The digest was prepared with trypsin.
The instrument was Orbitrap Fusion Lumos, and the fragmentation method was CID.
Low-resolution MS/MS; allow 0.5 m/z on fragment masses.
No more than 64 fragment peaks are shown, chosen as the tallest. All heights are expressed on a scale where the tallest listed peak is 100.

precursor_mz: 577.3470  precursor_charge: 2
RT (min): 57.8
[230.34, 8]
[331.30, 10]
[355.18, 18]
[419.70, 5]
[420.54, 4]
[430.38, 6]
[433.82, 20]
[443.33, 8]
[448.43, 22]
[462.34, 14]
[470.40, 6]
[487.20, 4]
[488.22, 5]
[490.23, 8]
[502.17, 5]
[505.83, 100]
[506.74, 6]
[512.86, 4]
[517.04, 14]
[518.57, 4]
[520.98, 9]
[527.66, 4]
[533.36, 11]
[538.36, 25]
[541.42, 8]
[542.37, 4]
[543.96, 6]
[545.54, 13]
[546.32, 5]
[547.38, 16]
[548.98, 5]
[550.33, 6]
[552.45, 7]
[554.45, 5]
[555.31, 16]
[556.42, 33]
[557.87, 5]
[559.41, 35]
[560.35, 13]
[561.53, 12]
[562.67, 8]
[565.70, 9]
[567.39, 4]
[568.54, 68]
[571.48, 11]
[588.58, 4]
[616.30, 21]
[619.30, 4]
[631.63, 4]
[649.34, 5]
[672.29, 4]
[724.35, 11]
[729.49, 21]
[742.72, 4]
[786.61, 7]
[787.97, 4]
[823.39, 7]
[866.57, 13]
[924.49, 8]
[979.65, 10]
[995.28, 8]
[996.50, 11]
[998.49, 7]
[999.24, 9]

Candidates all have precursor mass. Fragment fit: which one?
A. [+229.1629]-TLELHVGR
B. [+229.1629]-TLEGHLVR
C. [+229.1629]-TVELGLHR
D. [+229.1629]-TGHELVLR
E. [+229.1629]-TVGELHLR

The peptide is [+229.1629]-TVGELHLR (E).

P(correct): 0.99
Annotated peaks:
- b1, 331.30
- b2, 430.38
- b6²⁺, 433.82
- y4, 538.36
- prec-H2O²⁺, 568.54
- b4, 616.30
- y5-H2O, 649.34
- y6, 724.35
- b5, 729.49
- b6, 866.57
- b7, 979.65